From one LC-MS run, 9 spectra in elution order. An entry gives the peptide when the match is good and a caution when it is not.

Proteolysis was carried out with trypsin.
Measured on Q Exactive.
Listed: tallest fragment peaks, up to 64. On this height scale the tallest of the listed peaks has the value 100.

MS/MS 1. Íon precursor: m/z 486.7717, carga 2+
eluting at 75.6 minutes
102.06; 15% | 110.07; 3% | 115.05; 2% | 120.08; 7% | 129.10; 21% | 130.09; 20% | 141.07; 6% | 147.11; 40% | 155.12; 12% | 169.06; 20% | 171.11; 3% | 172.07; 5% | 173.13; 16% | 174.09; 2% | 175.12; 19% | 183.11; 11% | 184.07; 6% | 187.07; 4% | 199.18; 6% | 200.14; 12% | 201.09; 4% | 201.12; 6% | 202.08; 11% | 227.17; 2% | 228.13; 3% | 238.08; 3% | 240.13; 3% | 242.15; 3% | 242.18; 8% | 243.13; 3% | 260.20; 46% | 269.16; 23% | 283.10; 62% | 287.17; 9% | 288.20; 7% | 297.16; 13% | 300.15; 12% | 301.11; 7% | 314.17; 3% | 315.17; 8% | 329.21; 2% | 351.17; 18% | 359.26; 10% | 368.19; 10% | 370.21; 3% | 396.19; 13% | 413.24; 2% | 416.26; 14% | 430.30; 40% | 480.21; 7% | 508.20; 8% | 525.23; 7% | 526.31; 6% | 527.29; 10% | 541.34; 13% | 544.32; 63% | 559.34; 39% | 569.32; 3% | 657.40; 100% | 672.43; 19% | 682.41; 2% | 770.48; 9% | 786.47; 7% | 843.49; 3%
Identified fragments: no assignments
Possible peptides: none found

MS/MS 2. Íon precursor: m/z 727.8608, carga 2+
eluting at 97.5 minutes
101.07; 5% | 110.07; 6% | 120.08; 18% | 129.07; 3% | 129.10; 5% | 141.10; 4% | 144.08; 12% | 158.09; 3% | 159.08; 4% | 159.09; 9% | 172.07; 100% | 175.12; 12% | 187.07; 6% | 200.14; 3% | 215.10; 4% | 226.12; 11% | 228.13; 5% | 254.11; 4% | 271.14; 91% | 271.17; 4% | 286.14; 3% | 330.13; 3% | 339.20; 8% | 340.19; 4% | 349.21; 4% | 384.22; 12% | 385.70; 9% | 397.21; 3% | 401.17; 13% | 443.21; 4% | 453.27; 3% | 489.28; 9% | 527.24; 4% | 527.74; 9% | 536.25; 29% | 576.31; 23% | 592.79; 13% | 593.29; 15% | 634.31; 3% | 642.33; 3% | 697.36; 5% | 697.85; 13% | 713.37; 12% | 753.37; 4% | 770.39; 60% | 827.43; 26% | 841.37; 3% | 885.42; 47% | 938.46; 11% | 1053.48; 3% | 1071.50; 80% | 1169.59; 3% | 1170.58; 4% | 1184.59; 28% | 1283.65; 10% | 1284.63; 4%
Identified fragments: b1 = 172.07, b2 = 271.14, y10 = 1071.50, y8 = 770.39, y9 = 885.42, y10(2+) = 536.25, y11 = 1184.59, y6 = 576.31, y11(2+) M+1 = 593.29, y11(2+) = 592.79, y1 = 175.12, b3 = 384.22, y7 = 713.37, a1 = 144.08, y12 = 1283.65, y5 = 489.28, Imm-W = 159.09, y10-NH3(2+) = 527.74, y8(2+) = 385.70, Imm-H = 110.07, Imm-Q = 101.07, b2-NH3 = 254.11, y9(2+) = 443.21, y10-H2O(2+) = 527.24, y8-NH3 = 753.37, y12(2+) = 642.33, y10-H2O = 1053.48, y1-NH3 = 158.09
Possible peptides:
1) (carb)-QVIWDGHSGSIGR - 0.90
Calculated monoisotopic mass: 1453.7062 Da

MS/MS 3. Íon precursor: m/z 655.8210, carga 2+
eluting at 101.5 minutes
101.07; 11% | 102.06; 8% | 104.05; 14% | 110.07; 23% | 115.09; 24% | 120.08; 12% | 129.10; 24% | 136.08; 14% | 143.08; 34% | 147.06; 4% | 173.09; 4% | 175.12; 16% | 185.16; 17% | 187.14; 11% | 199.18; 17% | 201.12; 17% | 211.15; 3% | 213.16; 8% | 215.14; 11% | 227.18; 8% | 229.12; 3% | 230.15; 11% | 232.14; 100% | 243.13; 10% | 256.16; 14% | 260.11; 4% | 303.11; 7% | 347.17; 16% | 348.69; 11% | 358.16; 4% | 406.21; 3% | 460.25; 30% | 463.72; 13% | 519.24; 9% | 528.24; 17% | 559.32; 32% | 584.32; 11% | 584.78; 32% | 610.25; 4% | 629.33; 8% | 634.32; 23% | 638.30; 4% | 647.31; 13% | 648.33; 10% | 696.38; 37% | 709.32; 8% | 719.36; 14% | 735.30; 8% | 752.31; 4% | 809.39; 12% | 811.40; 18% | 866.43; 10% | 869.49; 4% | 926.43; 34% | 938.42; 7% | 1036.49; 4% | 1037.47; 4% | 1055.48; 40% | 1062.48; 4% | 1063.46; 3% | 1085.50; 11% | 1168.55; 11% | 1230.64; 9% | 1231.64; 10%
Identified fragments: y2 = 232.14, y9 = 1055.48, y6 = 696.38, b1 = 143.08, y8 = 926.43, y5 = 559.32, y10(2+) = 584.78, y4 = 460.25, a1 = 115.09, Imm-H = 110.07, y7 = 811.40, int ID-CO = 201.12, y9(2+) = 528.24, int VI-CO = 185.16, y1 = 175.12, y3 = 347.17, b2 = 256.16, precursor-NH3(2+) = 647.31, y8(2+) = 463.72, y10 = 1168.55, y6(2+) = 348.69, int LE-CO = 215.14, int LE = 243.13, y9-H2O(2+) = 519.24, int VI = 213.16, Imm-E = 102.06, int LED = 358.16, y9-H2O = 1037.47, b6 = 752.31, int ID = 229.12, y7(2+) = 406.21
Possible peptides:
1) (carb)-VLEDDHVIDGR - 0.80

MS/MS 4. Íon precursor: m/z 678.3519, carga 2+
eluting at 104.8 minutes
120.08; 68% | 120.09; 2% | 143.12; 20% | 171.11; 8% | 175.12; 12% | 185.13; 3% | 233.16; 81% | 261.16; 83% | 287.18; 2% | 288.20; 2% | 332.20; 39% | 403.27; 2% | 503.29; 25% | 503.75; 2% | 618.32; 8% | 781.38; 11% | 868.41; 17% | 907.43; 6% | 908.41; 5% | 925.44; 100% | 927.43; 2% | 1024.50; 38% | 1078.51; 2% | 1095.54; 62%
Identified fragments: y8 = 925.44, b2 = 261.16, a2 = 233.16, Imm-F = 120.08, y10 = 1095.54, b3 = 332.20, y9 = 1024.50, y4 = 503.29, int AV-CO = 143.12, y7 = 868.41, y6 = 781.38, y5 = 618.32, int AV = 171.11, y8-H2O = 907.43, y8-NH3 = 908.41, int LA = 185.13, y10-NH3 = 1078.51, y2 = 288.20, y9-H2O(2+) = 503.75
Possible peptides:
1) FLAVGSYDNTVR(me) - 0.30
2) FLAVGSYD(me)NTVR - 0.25
The doubt is over which residue is modified.

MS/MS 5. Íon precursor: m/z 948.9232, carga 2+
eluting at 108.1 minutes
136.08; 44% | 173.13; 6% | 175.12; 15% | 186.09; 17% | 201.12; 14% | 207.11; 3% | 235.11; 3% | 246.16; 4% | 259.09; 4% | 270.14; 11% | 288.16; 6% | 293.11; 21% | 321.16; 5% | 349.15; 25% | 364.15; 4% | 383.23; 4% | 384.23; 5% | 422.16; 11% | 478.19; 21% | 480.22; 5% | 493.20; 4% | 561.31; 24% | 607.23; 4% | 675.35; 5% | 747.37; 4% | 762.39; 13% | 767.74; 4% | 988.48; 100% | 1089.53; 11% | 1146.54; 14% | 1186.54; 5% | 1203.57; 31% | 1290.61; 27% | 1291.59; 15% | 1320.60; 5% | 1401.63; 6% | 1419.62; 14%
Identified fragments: y9 = 988.48, Imm-Y = 136.08, y12 = 1203.57, y13 = 1290.61, b3 = 349.15, y5 = 561.31, b4 = 478.19, int YE = 293.11, b2 = 186.09, y1 = 175.12, y11 = 1146.54, y7 = 762.39, y10 = 1089.53, int YEE = 422.16, y14-H2O = 1401.63, y12-NH3 = 1186.54, y6 = 675.35, a3 = 321.16, b5 = 607.23, y2 = 246.16, int EE = 259.09, int AYE = 364.15, int AY-CO = 207.11, int AY = 235.11
Possible peptides:
1) (carb)-AAYEESGGTPESNPFAAR - 0.85
Calculated monoisotopic mass: 1895.8286 Da

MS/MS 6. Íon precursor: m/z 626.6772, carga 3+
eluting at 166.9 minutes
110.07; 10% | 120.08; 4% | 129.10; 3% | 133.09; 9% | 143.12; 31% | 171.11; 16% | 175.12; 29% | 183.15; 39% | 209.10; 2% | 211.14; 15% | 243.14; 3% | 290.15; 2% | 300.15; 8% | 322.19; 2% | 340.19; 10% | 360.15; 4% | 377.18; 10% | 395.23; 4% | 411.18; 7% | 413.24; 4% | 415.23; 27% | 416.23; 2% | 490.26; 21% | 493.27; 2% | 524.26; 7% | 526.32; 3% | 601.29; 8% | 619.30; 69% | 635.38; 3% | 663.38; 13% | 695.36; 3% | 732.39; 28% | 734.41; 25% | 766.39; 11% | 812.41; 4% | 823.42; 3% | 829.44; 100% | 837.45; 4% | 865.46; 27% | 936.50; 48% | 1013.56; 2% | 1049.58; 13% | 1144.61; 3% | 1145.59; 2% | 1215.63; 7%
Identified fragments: y7 = 829.44, y5 = 619.30, b9 = 936.50, int IP-CO = 183.15, a2 = 143.12, y1 = 175.12, y6 = 732.39, y7(2+) = 415.23, b8 = 865.46, b7 = 734.41, y4 = 490.26, b2 = 171.11, int IP = 211.14, b6 = 663.38, b10 = 1049.58, Imm-H = 110.07, y3 = 377.18, int PIE = 340.19, y5-H2O = 601.29, int HAMA = 411.18, y11 = 1215.63, b4 = 413.24, y7-NH3 = 812.41, b4-H2O = 395.23, y3-NH3 = 360.15, b5 = 526.32, y10 = 1144.61, a6 = 635.38, int VE(me) = 243.14, y2 = 290.15, y9 = 1013.56, int E(me)VLH = 493.27, int HA = 209.10, int LHA = 322.19
Possible peptides:
1) AVE(me)VLHAMAIPIELSDR - 0.45

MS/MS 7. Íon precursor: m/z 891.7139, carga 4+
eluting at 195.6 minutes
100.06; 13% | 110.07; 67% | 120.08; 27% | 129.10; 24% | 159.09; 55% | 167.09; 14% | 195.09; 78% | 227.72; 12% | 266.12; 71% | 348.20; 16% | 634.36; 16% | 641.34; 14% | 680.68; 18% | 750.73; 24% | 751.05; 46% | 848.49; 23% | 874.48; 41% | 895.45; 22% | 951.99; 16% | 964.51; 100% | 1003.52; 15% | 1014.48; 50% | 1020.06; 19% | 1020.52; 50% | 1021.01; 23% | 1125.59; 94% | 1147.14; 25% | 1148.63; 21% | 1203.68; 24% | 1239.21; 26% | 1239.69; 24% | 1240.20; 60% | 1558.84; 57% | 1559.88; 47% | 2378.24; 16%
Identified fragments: y19(2+) = 1125.59, Imm-H = 110.07, Imm-W = 159.09, y17(2+) = 1020.52, b10 = 1014.48, Imm-F = 120.08, y1-H2O = 129.10, y19(3+) = 750.73, y15(2+) = 895.45, y17(3+) = 680.68, y16(2+) = 951.99, int PIH = 348.20, int PPFWI = 641.34
Possible peptides:
1) IPSSNSSPPFWIPIHILNPERPTEC(cam)SVFNVK picked at isotope +1 - 0.60

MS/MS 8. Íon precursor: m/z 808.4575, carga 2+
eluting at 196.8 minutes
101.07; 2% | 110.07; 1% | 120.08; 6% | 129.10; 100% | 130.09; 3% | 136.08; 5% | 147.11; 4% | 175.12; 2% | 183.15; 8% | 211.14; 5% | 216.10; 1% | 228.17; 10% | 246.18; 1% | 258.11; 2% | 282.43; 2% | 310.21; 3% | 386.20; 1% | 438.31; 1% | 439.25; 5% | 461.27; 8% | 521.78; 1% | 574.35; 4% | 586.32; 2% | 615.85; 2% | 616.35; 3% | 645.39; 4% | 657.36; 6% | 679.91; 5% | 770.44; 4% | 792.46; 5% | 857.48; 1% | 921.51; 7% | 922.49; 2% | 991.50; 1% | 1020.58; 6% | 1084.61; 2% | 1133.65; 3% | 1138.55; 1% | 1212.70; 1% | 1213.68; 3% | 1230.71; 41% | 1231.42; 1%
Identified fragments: y1-H2O = 129.10, y11 = 1230.71, y2-H2O = 228.17, y4 = 461.27, y8 = 921.51, y9 = 1020.58, int PIVEFA = 657.36, Imm-F = 120.08, y12(2+) = 679.91, y7 = 792.46, int PIVE = 439.25, y6 = 645.39, y1 = 147.11, y5 = 574.35, int PIV = 310.21, y10 = 1133.65, y11-NH3 = 1213.68, y1-NH3 = 130.09, int PIVEF = 586.32, b2 = 258.11, y11(2+) = 615.85, Imm-Q = 101.07, y11-H2O = 1212.70, b9(2+) = 521.78, y2 = 246.18, int VKPI = 438.31, b3 = 386.20
Possible peptides:
1) (carb)-DVKPIVEFALSQVK - 0.90
Calculated monoisotopic mass: 1614.8981 Da

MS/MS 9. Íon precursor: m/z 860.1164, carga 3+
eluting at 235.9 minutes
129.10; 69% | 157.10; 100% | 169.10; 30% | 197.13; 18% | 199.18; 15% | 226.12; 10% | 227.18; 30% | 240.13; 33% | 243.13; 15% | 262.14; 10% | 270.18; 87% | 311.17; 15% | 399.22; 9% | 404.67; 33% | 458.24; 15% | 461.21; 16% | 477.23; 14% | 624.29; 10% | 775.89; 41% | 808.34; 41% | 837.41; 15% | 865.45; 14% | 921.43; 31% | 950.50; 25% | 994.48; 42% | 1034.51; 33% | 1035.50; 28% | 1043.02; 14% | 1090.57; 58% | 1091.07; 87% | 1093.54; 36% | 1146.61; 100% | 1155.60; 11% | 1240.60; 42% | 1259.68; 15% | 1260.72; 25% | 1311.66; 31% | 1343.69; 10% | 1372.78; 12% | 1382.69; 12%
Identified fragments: b1 = 157.10, y10 = 1146.61, y19(2+) M+1 = 1091.07, b2 = 270.18, a1 = 129.10, y19(2+) = 1090.57, int IL = 227.18, y8 = 950.50, int PV = 197.13, int IL-CO = 199.18, y7 = 837.41, int LE = 243.13, y11 = 1259.68, y4 = 477.23, y12 = 1372.78, int PQ = 226.12, y5 = 624.29, y2 = 262.14, b3 = 399.22
Possible peptides:
1) (carb)-LLEPQDC(cam)VAHILPVIVNFSQDK - 0.90
Calculated monoisotopic mass: 2577.3261 Da